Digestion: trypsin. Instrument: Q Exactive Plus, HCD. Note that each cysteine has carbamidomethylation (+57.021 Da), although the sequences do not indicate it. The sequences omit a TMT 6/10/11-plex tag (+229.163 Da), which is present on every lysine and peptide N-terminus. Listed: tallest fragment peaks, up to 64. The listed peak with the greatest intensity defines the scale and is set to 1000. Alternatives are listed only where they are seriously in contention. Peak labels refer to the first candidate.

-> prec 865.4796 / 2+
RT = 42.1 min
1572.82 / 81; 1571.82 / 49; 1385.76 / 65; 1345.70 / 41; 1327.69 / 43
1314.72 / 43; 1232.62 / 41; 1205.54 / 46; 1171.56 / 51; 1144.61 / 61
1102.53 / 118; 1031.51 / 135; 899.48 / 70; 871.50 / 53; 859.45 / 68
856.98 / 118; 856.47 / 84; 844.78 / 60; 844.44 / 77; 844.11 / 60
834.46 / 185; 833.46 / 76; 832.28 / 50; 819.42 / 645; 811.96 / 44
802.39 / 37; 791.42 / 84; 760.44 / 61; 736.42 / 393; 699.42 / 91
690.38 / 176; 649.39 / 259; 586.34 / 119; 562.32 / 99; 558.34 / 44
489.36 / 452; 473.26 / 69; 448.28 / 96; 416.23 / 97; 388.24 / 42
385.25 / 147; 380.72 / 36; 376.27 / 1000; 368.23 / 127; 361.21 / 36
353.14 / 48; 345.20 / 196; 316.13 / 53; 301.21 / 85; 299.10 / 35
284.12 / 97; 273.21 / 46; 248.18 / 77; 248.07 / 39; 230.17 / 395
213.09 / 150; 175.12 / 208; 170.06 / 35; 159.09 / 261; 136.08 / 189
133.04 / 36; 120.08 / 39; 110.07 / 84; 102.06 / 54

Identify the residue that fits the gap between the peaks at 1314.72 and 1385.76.
With a residue mass of 71.04, alanine (A) matches the gap of 71.04.

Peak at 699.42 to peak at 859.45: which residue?
gap=160.03; residue=cysteine (C) with carbamidomethylation; residue mass=160.03

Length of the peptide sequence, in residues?
15 amino acid residues.

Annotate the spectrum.
y1 (175.12), y3 (385.25), y9 (871.50), y11 (1144.61), y13 (1314.72), y14 (1385.76), b1 (345.20), b2 (416.23), b3 (473.26), b4 (586.34), b5 (699.42), b6 (859.45), b11 (1232.62), b12 (1345.70), y3-NH3 (368.23), b12-H2O (1327.69), a2 (388.24), a4 (558.34), prec-H2O^2+ (856.47), imm C(cam) (133.04), cleaved tag (230.17), prec-H2O^2+ isotope (856.98)

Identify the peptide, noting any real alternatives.
DAGLLCGSAASIPLR [very strong, 99%]

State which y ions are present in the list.
y1, y3, y9, y11, y13 and y14.

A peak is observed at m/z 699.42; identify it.
m/z 699.42 is due to b5, that is, the first 5 residues (DAGLL), charge 1+.

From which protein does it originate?
Methyltransferase type 11 (DQK91_11365, A0A6P1ZGP1), residues 113 to 127 (other genes whose proteins hold it: 1).

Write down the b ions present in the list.
b1, b2, b3, b4, b5, b6, b11 and b12.